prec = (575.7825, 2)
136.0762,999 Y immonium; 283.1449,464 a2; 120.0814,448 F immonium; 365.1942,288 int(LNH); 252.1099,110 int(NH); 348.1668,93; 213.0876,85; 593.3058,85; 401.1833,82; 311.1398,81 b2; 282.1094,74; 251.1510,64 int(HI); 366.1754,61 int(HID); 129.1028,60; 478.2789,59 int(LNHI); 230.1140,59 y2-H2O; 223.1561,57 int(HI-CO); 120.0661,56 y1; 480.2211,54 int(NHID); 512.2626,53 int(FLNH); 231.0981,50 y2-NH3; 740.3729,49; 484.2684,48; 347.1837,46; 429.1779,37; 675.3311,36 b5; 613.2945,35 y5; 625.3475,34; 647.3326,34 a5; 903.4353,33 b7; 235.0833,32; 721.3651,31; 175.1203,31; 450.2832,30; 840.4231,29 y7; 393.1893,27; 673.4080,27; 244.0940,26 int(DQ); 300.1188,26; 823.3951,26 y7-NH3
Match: YFLNHIDQT, probability 75%; or anything else, probability 25%
Precursor neutral mass: 1149.550 Da

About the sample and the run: The analysed material came from Homo sapiens. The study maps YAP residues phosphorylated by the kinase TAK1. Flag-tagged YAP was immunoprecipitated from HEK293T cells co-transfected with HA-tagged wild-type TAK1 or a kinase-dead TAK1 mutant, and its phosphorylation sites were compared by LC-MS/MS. The sample: strain: HEK293T; material: cells; genotype: Flag-YAP with HA-TAK1 overexpression; extract: anti-Flag immunoprecipitate (YAP). Digestion enzyme: trypsin. Note that the data were acquired on LTQ Orbitrap Elite with HCD fragmentation.